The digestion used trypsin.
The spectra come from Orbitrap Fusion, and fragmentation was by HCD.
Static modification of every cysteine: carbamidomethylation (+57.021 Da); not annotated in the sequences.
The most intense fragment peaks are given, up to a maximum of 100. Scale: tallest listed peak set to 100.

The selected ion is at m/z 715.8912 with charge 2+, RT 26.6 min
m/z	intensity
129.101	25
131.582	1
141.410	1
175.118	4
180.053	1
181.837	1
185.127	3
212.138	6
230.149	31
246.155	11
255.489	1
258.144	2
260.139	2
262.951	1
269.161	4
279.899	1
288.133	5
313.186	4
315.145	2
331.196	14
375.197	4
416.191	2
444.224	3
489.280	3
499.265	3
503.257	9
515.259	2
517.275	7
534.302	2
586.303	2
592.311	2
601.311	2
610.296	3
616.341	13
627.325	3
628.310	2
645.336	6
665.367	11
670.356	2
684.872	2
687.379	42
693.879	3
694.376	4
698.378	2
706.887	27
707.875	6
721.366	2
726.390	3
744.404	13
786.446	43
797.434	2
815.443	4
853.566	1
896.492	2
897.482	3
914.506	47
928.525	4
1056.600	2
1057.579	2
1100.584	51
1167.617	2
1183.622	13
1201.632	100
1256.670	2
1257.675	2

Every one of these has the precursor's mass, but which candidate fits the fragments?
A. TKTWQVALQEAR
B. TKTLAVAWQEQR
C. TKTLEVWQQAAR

Best fit: A
Matched b and y ions per candidate: 19 for A, 8 for B and 9 for C.

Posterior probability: 99%
Annotated peaks: 1201.632 y10, 1100.584 y9, 914.506 y8, 786.446 y7, 687.379 y6, 230.149 b2, 706.887 precursor-H2O 2+, 331.196 b3, 1183.622 y10-H2O, 744.404 b6, 616.341 y5, 246.155 y2, 665.367 y11 2+, 503.257 y4, 517.275 b4, 645.336 b5, 212.138 b2-H2O, 288.133 int. TW, 175.118 y1, 375.197 y3, 815.443 b7, 928.525 b8, 313.186 b3-H2O, 185.127 int. AL, 499.265 b4-H2O, 897.482 y8-NH3, 489.280 a4, 627.325 b5-H2O, 726.390 b6-H2O, 416.191 int. TWQ, 628.310 b5-NH3, 896.492 y8-H2O, 515.259 int. TWQV, 1257.675 b11 isotope, 260.139 int. TW-CO, 592.311 y10-H2O 2+, 1256.670 b11, 670.356 y6-NH3, 797.434 b7-H2O, 1167.617 b10-H2O, 315.145 int. WQ